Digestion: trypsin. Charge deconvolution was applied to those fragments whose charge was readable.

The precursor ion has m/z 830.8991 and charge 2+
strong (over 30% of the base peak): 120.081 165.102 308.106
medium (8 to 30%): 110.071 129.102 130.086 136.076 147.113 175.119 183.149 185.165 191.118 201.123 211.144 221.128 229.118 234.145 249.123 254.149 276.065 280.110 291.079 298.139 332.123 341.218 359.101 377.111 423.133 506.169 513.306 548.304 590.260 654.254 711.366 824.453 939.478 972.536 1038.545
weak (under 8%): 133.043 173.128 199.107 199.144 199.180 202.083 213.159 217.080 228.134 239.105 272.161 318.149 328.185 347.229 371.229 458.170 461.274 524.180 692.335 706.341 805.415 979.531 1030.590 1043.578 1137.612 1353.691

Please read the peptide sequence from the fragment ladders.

The precursor ion (m/z 830.8991, charge 2+) has a neutral mass of 1659.784 Da.

The y-ion series, read from the C-terminus, with a start of 19.018 (water plus a proton):
y1 147.113: +128.095 = K
y2 234.145: +87.032 = S
y3 347.229: +113.084 = L/I
y4 461.274: +114.045 = N
y5 548.304: +87.030 = S
y6 711.366: +163.062 = Y
y7 824.453: +113.087 = L/I
y8 939.478: +115.025 = D
y9 1038.545: +99.067 = V
y10 1137.612: +99.067 = V
y12 1353.691: +216.079 = a gap, perhaps D + T, or E + S
Last y -> MH+ (whole peptide): 307.10 = a gap, perhaps C(+57.02) + F

From the N-terminus, the b series, with one proton (1.007) as its origin:
b2 308.106: +307.099 = a gap, perhaps C(+57.02) + F
b3 423.133: +115.027 = D
b4 524.180: +101.047 = T

From these steps alone: [307.099 Da]DTVVDLYSNLSK. L is written for L/I.

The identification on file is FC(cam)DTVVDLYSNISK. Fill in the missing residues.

The gap of 307.099 is FC(cam), calculated 307.099.
Calculated mass 1659.781 Da; observed 1659.784 Da.

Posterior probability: 99%
Fragment annotation: 147.113 -> y1, 234.145 -> y2, 347.229 -> y3, 461.274 -> y4, 548.304 -> y5, 711.366 -> y6, 824.453 -> y7, 939.478 -> y8, 1038.545 -> y9, 1137.612 -> y10, 1353.691 -> y12, 308.106 -> b2, 423.133 -> b3, 524.180 -> b4, 129.102 -> y1-H2O, 130.086 -> y1-NH3, 506.169 -> b4-H2O, 280.110 -> a2, 173.128 -> int TV-CO, 199.144 -> int VV, 201.123 -> int TV, 202.083 -> int SN, 217.080 -> int DT, 228.134 -> int NI, 229.118 -> int DL, 276.065 -> int C(cam)D, 328.185 -> int VDL, 359.101 -> int C(cam)DT-H2O, 377.111 -> int C(cam)DT, 120.081 -> imm. F, 133.043 -> imm. C(cam), 136.076 -> imm. Y